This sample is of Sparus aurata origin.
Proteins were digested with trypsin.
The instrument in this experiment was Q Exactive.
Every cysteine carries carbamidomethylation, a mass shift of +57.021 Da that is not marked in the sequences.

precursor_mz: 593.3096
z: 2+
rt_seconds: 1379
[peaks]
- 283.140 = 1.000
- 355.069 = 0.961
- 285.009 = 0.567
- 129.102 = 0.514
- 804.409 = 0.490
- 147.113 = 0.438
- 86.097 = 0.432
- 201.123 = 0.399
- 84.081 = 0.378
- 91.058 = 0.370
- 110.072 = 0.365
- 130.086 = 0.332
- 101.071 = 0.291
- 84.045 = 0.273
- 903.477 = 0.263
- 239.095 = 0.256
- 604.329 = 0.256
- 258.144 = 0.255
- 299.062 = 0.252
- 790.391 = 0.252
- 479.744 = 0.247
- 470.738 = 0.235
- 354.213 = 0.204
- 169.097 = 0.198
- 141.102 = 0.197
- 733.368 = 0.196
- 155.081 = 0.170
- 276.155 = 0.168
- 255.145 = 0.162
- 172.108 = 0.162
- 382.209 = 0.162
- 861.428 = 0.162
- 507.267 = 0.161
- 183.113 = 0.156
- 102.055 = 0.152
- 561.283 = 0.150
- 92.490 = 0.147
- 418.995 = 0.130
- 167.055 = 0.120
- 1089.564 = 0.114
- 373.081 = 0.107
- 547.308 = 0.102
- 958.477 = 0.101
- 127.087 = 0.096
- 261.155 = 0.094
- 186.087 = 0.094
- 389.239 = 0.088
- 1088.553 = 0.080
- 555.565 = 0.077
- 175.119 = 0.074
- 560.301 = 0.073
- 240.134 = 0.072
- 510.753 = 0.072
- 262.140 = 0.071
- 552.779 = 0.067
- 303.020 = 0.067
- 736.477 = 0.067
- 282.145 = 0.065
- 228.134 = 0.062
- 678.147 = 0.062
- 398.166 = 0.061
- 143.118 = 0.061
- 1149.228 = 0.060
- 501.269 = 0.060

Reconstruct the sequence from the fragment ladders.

Precursor record: m/z 593.3096 | charge 2+ | neutral mass 1184.605 Da.

Reading from the C-terminal end, the y series starts at water plus a proton (19.018):
y1 147.113: +128.095 = K
y2 276.155: +129.042 = E
y3 389.239: +113.084 = L/I
y5 547.308: +158.069 = a gap (could be A + S, or G + T, in either order)
y6 604.329: +57.021 = G
y7 733.368: +129.039 = E
y8 804.409: +71.041 = A
y9 903.477: +99.068 = V
y11 1088.553: +185.076 = a gap (could be A + N, or G + Q, in either order)
Beyond the last y ion, up to the whole peptide (MH+): 97.06 = P

From the N-terminus, the b series, with one proton (1.007) as its origin:
b2 155.081: +154.074 = a gap (could be G + P, in either order)
b3 283.140: +128.059 = Q
b4 382.209: +99.069 = V

The complement of y 1088.553 lies 57.01 from b 155.081: G

Combined: PGQVAEG[gap 158.069]LEK. These steps give only the mass of each gap. Each L may be isoleucine.

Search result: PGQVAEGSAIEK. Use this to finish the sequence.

SA accounts for the 158.069 gap (calc. 158.069).
The whole peptide comes to 1184.604 Da, against 1184.605 measured.

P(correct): 99%
Fragment annotation:
147.113  y1
276.155  y2
389.239  y3
547.308  y5
604.329  y6
733.368  y7
804.409  y8
903.477  y9
1088.553  y11
155.081  b2
283.140  b3
382.209  b4
129.102  y1-H2O
130.086  y1-NH3
258.144  y2-H2O
507.267  y10-H2O^2
127.087  a2
255.145  a3
354.213  a4
84.045  immonium E-H2O
84.081  immonium K-NH3
86.097  immonium L/I
101.071  immonium Q
102.055  immonium E